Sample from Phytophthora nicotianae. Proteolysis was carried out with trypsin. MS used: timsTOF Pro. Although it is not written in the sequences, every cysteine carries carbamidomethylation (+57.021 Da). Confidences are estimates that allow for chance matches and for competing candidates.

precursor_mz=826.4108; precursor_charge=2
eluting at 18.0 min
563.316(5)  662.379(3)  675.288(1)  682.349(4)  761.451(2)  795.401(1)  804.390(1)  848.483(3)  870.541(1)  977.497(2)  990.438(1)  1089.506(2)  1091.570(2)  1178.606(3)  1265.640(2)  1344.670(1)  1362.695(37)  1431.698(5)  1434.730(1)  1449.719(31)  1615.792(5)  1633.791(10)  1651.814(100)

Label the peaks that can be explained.
563.316 (y5); 662.379 (y6); 675.288 (b7); 761.451 (y7); 848.483 (y8); 990.438 (b10); 1089.506 (b11); 1091.570 (y10); 1178.606 (y11); 1265.640 (y12); 1344.670 (y13-H2O); 1362.695 (y13); 1431.698 (y14-H2O); 1449.719 (y14); 1651.814 (parent)

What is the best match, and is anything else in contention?
TTSPSSNESVVSLSTR (near certain)

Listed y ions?
y5, y6, y7, y8, y10, y11, y12, y13 and y14.

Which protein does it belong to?
1,3-beta-glucan synthase (L914_12187, W2N2I9), residues 832 to 847 (shared; other genes: 2).